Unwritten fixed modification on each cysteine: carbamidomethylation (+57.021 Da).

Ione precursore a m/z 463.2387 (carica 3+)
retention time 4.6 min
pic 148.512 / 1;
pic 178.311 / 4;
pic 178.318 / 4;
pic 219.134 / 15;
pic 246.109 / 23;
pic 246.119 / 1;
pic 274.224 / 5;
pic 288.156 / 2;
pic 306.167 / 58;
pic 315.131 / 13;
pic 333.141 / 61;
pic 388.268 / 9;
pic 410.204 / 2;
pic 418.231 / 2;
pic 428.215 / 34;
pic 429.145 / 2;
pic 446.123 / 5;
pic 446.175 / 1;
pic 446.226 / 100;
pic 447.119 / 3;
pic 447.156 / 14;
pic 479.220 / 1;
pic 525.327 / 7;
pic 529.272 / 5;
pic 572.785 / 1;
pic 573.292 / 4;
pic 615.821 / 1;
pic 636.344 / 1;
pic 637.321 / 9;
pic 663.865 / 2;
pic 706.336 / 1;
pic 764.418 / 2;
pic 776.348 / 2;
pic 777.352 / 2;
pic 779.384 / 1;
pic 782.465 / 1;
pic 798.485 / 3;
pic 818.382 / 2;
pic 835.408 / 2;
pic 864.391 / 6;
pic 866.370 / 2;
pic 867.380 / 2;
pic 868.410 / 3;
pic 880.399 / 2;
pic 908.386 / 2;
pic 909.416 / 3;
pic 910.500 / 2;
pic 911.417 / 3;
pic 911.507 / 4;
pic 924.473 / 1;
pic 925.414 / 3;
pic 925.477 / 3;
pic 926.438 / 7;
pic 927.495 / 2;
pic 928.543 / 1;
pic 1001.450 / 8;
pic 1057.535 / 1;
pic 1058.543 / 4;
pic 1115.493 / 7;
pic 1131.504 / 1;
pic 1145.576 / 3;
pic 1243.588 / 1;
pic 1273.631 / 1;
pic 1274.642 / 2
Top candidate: KKNHKEEM(ox)SQL (confidence 99%)
Mods: oxidation on M8
Monoisotopic mass: 1386.6925 Da
Precursor mass error: +1.2 ppm
Share of listed intensity explained: 16%
Backbone bonds with an ion: 9 of 10
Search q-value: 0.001
Species: Homo sapiens
Neutral mass: 1386.694 Da
Order not shown by the fragments: K5-E6
What each peak is:
| m/z | ion |
|---|---|
| 274.224 | c2+ |
| 388.268 | c3+ |
| 479.220 | z4+H+ |
| 525.327 | c4+ |
| 573.292 | c9++ |
| 637.321 | c10++ |
| 782.465 | c6+ |
| 864.391 | z7+ |
| 910.500 | c7-H+ |
| 911.507 | c7+ |
| 1001.450 | z8+ |
| 1057.535 | c8-H+ |
| 1058.543 | c8+ |
| 1115.493 | z9+ |
| 1131.504 | y9+ |
| 1145.576 | c9+ |
| 1243.588 | z10+ |
| 1273.631 | c10+ |
| 1274.642 | c10+ isotope |

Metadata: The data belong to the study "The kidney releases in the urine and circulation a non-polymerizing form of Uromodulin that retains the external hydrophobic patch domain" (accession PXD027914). Sample: Homo sapiens. Sample conditions: method: Orbitrap Fusion Lumos, chymotrypsin digest, EThcD. Digestion: chymotrypsin. The technique used to fragment the peptides was EThcD.